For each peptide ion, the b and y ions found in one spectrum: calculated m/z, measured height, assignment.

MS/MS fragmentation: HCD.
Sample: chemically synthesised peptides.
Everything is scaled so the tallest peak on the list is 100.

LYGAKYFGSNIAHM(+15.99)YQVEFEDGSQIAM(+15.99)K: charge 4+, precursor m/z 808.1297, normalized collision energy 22
147.113 12 y1
277.155 3 b2
294.148 11 y2
365.185 24 y3
433.208 6 y8++
478.269 14 y4
497.729 5 y9++
571.263 20 y10++
606.328 7 y5
607.814 1 b11++
620.963 21 b16+++
635.785 3 y11++
643.332 1 b12++
653.986 13 b17+++
685.319 1 y12++
693.360 11 y6
697.000 25 b18+++
746.023 5 b19+++
750.381 31 y7
789.037 5 b20+++
827.379 4 b21+++
846.386 5 b22+++
865.408 45 y8
866.911 8 b15++
875.397 4 b23+++
918.083 4 b24+++
930.941 49 b16++
955.778 10 b25+++
979.457 5 b26+++
980.475 56 b17++
994.451 25 y9
1028.469 2 b27+++
1044.996 100 b18++
1118.530 26 b19++
1141.519 20 y10
1183.052 9 b20++
1240.565 4 b21++
1270.562 8 y11
1312.592 2 b23++
1369.630 1 y12
1376.621 5 b24++

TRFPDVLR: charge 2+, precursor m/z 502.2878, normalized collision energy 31
175.119 71 y1
258.156 18 b2
288.203 4 y2
300.179 8 y5++
358.690 3 b6++
373.713 8 y6++
387.271 96 y3
405.224 7 b3
415.232 2 b7++
451.764 6 y7++
599.351 48 y5
617.304 100 b5
716.373 39 b6
746.420 61 y6
829.457 34 b7

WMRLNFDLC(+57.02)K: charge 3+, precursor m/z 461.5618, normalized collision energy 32
147.113 24 y1
307.143 38 y2
420.228 24 y3
474.228 8 b3
533.279 12 y8++
535.254 14 y4
587.312 3 b4
598.799 100 y9++
682.323 6 y5
701.355 7 b5
796.366 2 y6
909.450 2 y7

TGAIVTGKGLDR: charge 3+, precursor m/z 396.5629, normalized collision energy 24
159.076 28 b2
175.119 26 y1
230.114 19 b3
290.146 14 y2
373.711 25 y7++
423.246 48 y8++
460.251 11 y4
479.788 36 y9++
515.306 53 y10++
543.817 100 y11++
645.368 12 y6
746.416 28 y7
845.484 12 y8

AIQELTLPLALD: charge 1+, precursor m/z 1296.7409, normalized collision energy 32
185.128 38 b2
247.129 6 y2
313.187 64 b3
318.166 9 y3
431.250 3 y4
442.230 88 b4
528.303 100 y5
555.314 31 b5
641.387 18 y6
656.361 44 b6
769.445 7 b7
866.498 4 b8

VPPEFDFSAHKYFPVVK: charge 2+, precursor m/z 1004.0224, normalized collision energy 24
197.128 30 b2
246.181 5 y2
423.224 4 b4
442.302 50 y4
570.292 5 b5
589.371 13 y5
685.319 12 b6
752.434 10 y6
783.375 9 b13++
831.901 4 b14++
832.388 19 b7
880.529 5 y7
881.435 25 b15++
905.962 42 y15++
930.970 40 b16++
954.488 100 y16++
990.457 9 b9
1017.588 15 y8
1088.625 6 y9
1127.516 5 b10
1322.726 12 y11
1437.753 5 y12
1565.742 13 b13
1810.916 9 y15